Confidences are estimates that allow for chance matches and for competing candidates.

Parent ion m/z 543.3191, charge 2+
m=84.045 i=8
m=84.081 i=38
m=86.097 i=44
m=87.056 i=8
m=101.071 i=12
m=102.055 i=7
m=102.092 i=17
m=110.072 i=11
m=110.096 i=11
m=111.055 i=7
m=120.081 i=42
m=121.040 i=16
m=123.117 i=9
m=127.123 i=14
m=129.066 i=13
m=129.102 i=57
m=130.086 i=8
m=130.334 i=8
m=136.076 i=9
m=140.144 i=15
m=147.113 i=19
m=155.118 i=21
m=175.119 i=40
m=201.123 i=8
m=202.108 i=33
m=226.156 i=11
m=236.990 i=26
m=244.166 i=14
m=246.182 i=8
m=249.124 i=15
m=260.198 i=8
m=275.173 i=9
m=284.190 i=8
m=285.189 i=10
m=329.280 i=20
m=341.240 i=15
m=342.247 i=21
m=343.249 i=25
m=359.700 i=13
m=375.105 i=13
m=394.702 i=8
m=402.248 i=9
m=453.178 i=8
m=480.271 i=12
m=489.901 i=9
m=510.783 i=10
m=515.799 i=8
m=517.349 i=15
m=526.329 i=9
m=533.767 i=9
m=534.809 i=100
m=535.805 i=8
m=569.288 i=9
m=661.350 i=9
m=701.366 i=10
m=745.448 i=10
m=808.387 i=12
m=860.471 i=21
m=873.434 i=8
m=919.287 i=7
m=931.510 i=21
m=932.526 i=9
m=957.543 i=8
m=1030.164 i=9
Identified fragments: {"175.119": "y1", "517.349": "y4", "745.448": "y6", "860.471": "y7", "931.510": "y8", "155.118": "b1", "226.156": "b2", "569.288": "b5", "127.123": "a1", "534.809": "precursor-NH3 2+", "84.081": "imm(K-NH3)", "86.097": "imm(L/I)"}
Top candidate: [+26.0157]-KADIDLTKR, 45%; alternatively anything else, 55%

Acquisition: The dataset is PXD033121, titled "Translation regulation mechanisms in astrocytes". Species: Mus musculus. Protease used: trypsin. Run on Q Exactive HF, fragmented with HCD.